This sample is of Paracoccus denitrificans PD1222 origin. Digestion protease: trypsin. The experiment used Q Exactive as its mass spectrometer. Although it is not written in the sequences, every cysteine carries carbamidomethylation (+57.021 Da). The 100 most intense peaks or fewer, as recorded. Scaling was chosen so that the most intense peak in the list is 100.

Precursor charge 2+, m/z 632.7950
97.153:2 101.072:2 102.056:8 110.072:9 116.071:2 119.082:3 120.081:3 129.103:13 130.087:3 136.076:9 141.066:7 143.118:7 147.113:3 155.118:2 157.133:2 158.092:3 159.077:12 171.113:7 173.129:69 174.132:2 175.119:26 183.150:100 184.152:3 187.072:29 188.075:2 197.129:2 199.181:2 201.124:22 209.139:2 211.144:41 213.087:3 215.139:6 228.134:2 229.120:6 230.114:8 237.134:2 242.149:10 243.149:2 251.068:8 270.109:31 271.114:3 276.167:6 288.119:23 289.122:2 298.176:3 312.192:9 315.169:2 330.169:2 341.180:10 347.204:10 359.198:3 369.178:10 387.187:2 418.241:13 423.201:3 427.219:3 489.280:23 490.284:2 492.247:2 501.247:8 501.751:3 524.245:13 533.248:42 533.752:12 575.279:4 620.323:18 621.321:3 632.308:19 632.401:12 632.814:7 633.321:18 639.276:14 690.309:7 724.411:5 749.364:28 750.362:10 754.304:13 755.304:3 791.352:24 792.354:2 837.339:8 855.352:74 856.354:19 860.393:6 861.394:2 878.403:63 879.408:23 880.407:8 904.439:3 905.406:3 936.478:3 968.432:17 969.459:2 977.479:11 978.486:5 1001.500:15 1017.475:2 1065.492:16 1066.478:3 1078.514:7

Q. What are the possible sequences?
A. GETVEEMAAATR 0.99

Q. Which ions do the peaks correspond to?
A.
y8	878.403
b3-H2O	270.109
b2	187.072
y7	749.364
y1	175.119
b3	288.119
y8 13C	879.408
y5	489.280
y6	620.323
y4	418.241
a2	159.077
y9	977.479
b4-H2O	369.178
y3	347.204
y7 13C	750.362
immonium E	102.056
y8 13C2	880.407
y10	1078.514
y2	276.167
y8-H2O	860.393
y9 13C	978.486
y6 13C	621.321
y1-NH3	158.092
b3-H2O 13C	271.114
y5 13C	490.284
b3 13C	289.122
y8-H2O 13C	861.394
internal ETV	330.169
internal AAAT	315.169
b4	387.187
b2 13C	188.075
Looks chimeric with: SLPITDTDM[Oxidation]TR (2+), giving b2 201.124, b3 298.176, y3 423.201, y5 639.276, y6 754.304, y7 855.352, y8 968.432, y9 1065.492